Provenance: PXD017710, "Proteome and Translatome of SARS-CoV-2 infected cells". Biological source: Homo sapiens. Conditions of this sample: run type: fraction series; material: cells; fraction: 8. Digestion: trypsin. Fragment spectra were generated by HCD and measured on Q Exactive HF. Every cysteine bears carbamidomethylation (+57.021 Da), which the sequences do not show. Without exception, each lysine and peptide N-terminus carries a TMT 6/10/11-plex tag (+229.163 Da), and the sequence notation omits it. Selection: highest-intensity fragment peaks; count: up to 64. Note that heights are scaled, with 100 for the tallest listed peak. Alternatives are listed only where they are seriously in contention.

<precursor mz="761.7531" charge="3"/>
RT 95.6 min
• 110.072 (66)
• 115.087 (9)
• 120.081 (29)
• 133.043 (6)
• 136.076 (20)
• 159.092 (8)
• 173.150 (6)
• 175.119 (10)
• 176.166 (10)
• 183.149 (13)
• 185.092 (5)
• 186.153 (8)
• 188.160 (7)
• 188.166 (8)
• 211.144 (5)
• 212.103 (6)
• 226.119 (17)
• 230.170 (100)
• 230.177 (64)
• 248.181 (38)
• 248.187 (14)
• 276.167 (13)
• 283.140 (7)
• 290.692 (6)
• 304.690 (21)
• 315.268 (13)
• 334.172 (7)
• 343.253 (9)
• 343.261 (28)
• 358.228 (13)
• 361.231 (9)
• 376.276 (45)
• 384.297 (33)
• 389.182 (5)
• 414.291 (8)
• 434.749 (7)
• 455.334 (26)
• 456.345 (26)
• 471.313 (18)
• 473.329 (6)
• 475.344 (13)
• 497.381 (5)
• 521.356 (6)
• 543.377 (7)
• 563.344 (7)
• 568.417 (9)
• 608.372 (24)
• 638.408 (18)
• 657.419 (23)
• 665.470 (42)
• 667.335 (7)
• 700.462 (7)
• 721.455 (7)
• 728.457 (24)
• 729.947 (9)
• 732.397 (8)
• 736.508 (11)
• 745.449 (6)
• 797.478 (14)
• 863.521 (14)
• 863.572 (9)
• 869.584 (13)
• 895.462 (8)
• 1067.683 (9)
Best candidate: QIHLM[Oxidation]NSFGFPQYVK
Confidence: 0.99
Other candidates: none
PTMs: oxidation on M5
Precursor error: +3.8 ppm
Matched intensity: 39%
Backbone bonds with an ion: 9 of 14
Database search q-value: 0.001
Organism: Homo sapiens
Order taken from the database: N6-F10, P11-Q12
What each peak is: Imm-H (110.072), Imm-F (120.081), Imm-Y (136.076), tag ion (230.170), b3++ (304.690), b1 (358.228), b4++ (361.231), y1 (376.276), internal PQY (389.182), b5++ (434.749), b2 (471.313), y2 (475.344), b3 (608.372), y3 (638.408), b4 (721.455), y5 (863.521)